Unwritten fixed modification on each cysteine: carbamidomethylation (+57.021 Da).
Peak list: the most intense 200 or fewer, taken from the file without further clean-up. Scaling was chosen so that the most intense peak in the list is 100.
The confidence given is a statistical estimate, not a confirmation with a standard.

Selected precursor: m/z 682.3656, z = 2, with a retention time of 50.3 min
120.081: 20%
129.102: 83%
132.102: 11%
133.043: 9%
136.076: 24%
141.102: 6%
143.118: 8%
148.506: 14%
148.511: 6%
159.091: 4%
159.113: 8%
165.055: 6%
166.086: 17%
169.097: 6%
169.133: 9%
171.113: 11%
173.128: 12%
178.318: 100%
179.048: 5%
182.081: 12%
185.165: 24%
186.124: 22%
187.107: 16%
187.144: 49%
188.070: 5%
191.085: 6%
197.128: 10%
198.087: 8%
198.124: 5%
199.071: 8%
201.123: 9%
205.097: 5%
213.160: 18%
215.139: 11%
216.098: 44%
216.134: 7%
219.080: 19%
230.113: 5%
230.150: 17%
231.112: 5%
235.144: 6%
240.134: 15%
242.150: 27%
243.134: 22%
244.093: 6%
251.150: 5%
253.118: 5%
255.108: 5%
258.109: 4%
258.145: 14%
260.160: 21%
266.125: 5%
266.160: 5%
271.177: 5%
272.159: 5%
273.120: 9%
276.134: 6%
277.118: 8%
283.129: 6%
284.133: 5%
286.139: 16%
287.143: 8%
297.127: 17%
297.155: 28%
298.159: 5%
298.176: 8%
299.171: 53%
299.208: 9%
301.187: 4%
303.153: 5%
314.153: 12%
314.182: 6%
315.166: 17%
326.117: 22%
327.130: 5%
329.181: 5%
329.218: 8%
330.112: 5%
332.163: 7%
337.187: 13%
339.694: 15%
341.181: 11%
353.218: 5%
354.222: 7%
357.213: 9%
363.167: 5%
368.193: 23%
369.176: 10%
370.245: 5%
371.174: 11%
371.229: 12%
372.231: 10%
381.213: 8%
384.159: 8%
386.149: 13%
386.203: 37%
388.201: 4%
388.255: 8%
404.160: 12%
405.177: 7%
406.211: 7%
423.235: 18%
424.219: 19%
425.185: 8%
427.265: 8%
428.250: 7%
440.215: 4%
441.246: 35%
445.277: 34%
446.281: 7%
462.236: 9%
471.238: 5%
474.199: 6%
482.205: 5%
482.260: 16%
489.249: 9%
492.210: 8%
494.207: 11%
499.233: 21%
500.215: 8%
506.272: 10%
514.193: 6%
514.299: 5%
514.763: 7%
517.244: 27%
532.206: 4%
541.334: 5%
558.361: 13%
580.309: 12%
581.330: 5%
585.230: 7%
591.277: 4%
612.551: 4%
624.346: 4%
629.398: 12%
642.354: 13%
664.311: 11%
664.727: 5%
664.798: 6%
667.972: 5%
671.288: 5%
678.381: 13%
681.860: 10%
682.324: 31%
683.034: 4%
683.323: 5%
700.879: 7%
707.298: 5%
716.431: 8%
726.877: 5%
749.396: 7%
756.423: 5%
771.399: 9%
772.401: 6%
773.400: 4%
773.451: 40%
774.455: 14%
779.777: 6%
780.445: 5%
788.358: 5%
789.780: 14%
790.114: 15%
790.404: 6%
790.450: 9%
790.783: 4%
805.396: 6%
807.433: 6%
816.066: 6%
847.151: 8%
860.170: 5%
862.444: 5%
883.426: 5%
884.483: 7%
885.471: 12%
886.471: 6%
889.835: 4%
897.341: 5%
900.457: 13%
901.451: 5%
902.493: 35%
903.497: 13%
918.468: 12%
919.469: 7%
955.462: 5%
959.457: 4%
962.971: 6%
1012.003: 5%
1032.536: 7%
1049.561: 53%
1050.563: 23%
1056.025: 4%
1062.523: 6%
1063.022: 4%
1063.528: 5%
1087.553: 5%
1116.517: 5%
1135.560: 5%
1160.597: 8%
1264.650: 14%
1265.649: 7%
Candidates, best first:
#1 VSQFEGSALGKQL (99%)
Formula: C60H98N16O20 | Calculated mass: 1362.7143 Da | Intensity explained: 29% | Bonds covered: 12 of 12 | Organism: Homo sapiens | Order not fixed by the main ion series: none
Interpreted peaks:
ion	m/z
y_10+	1049.561
GSA internal	216.098
y_8+	773.451
y_9+	902.493
y_4+	445.277
b_3-H2O+	297.155
y_2-H2O+	242.150
y_10+ iso1	1050.563
y_2-NH3+	243.134
y_2+	260.160
imm(F)	120.081
b_3+	315.166
b_2+	187.107
y_8+ iso1	774.455
y_12+	1264.650
y_9+ iso1	903.497
y_5+	558.361
y_3-NH3+	371.229
y_11-H2O++	580.309
y_6+	629.398
y_9-NH3+	885.471
y_1+	132.102
LGK internal	299.208
b_4+	462.236
a_2+	159.113
GSA-H2O internal	198.087
y_3+	388.255
SQFE internal	492.210
y_4-H2O+	427.265
y_7+	716.431
y_11-NH3+	1160.597
y_9-H2O+	884.483
y_10-NH3+	1032.536
y_12+ iso1	1265.649
QFE internal	405.177
y_4-NH3+	428.250
y_4+ iso1	446.281
b_2-H2O+	169.097
y_9-NH3+ iso1	886.471
GKQ internal	314.182
GSAL internal	329.181
SAL internal	272.159
b_8-H2O+	788.358
SQF internal	363.167
y_8-NH3+	756.423
y_5-NH3+	541.334
y_3-H2O+	370.245
b_3-H2O+ iso1	298.159
b_5+	591.277

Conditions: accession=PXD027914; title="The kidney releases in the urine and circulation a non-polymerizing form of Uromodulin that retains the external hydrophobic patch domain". The sample material stems from Homo sapiens. Sample conditions: method: Orbitrap Fusion Lumos, chymotrypsin digest, EThcD. Digest: chymotrypsin. Fragmentation was done with HCD.